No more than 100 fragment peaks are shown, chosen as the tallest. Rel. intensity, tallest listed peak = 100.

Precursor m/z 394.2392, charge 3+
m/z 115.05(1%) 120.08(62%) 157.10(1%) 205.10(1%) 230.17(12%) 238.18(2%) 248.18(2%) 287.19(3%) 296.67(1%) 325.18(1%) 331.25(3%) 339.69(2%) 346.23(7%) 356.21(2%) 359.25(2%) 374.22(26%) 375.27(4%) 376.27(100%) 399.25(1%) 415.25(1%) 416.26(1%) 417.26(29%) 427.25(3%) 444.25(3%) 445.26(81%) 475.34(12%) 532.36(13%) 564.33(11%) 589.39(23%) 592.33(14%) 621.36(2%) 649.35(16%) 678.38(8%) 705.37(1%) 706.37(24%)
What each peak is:
* 115.05 = internal-GG
* 120.08 = imm F
* 157.10 = internal-GV
* 205.10 = internal-FG
* 230.17 = cleaved tag
* 238.18 = y2^2+
* 287.19 = b1
* 346.23 = a2
* 356.21 = b2-H2O
* 359.25 = y1-NH3
* 374.22 = b2
* 376.27 = y1
* 417.26 = a3
* 427.25 = b3-H2O
* 445.26 = b3
* 475.34 = y2
* 532.36 = y3
* 564.33 = a4
* 589.39 = y4
* 592.33 = b4
* 621.36 = a5
* 649.35 = b5
* 678.38 = a6
* 706.37 = b6
Peptide matches:
1. (+229.16)-GSAFGGVK(+229.16): 99%
Modified residues: a TMT 6/10/11-plex tag on the N-terminus and a TMT 6/10/11-plex tag on K8
Theoretical neutral mass: 1179.7018 Da
Precursor mass error: -5.1 ppm
Intensity explained: 96%
Organism: Chaetomium thermophilum
Precursor neutral mass: 1179.696 Da
Residues whose order the peaks leave open: none

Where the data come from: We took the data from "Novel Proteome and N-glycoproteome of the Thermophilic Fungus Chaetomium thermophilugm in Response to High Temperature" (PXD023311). Sample organism: Thermochaetoides thermophila. The sample: strain: CGMCC 3.17990; material: mycelium; medium: CCM medium; time: 3 days growth; temperature: 30, 50 and 55 °C mixed in one TMT set; fraction: 1. Protease for the digest: trypsin. Recorded with HCD fragmentation (instrument: Q Exactive Plus).